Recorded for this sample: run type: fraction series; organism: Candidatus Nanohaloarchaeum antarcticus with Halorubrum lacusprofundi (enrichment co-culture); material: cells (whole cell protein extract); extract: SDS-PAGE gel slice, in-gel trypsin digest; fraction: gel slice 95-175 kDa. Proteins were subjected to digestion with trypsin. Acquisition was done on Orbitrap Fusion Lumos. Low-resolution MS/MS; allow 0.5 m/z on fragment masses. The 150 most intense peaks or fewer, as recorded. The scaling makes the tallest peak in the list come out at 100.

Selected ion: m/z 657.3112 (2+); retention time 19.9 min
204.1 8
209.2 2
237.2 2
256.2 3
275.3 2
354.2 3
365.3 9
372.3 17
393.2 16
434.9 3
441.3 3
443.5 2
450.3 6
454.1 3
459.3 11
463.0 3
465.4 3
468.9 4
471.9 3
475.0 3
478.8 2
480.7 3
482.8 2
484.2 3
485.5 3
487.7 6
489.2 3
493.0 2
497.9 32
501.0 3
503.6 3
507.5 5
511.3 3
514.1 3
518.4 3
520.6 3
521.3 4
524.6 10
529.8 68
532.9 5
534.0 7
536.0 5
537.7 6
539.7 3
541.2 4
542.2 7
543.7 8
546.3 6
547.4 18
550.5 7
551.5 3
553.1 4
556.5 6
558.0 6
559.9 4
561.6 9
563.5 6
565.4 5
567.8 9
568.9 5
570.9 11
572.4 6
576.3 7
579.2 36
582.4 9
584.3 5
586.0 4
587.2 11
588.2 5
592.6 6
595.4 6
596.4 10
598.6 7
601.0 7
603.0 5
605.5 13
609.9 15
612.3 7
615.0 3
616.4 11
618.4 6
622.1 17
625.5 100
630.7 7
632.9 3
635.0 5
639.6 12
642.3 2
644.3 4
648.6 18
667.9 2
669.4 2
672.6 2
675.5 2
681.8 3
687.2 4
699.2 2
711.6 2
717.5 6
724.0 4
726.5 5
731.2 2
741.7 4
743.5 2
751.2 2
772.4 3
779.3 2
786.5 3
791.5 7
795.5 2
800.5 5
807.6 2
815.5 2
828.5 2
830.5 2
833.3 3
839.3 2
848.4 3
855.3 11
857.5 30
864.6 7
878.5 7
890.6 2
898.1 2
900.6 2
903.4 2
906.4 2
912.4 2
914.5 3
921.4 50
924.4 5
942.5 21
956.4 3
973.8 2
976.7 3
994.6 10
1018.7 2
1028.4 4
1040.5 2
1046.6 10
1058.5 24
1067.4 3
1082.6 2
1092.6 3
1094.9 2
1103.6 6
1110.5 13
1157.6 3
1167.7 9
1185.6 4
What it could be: {"GVVHGM[Oxidation]EESPAGK": "99%"}
Modified residues: oxidation on M6
Monoisotopic mass: 1312.6082 Da
Precursor mass error: -0.2 ppm
Cleavages seen: 11 of 12
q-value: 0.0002
Annotated peaks:
ion	m/z
y2	204.1
y3	275.3
y4	372.3
y5	459.3
y7	717.5
y9	921.4
y10	1058.5
y10 2+	529.8
y11	1157.6
b3	256.2
b4	393.2
b5	450.3
b7	726.5
b8	855.3
b9	942.5
b11	1110.5
b12	1167.7
y4-H2O	354.2
y5-H2O	441.3
y9-H2O	903.4
y10-H2O	1040.5
b9-H2O	924.4
b11-H2O	1092.6
a4	365.3
y11 2+ or b6-H2O	579.2
prec-H2O 2+	648.6